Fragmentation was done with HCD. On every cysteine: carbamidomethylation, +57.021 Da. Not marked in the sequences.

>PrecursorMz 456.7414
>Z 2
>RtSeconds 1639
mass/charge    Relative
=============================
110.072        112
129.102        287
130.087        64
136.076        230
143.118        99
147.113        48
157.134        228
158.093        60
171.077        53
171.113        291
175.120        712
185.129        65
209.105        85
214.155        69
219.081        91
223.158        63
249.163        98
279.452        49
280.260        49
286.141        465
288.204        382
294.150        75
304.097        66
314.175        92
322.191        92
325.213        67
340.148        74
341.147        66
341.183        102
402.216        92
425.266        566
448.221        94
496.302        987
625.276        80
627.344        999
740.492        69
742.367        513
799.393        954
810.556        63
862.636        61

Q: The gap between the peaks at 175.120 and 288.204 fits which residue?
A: The distance between the peaks is 113.084, which fits the residue mass of leucine or isoleucine (L/I), 113.084.

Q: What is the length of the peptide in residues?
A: It contains 8 residues.

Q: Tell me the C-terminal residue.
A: R, that is, arginine.

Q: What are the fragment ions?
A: 175.120: y1 +R; 288.204: y2 +I; 425.266: y3 +H; 496.302: y4 +A; 627.344: y5 +M; 314.175: y5^2; 742.367: y6 +D; 799.393: y7 +G; 171.113: b2 +LG; 286.141: b3 +D; 625.276: b6 +MAH; 158.093: y1-NH3; 143.118: a2; 209.105: internal AH; 304.097: internal GDM; 322.191: internal AHI; 340.148: internal MAH; 110.072: immonium H

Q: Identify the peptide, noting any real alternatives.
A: {"LGDMAHIR": "confident"}

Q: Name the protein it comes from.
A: 5'-nucleotidase domain-containing protein 2 (NT5DC2, Q9H857), residues 513 to 520.

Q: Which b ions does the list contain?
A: b2, b3 and b6.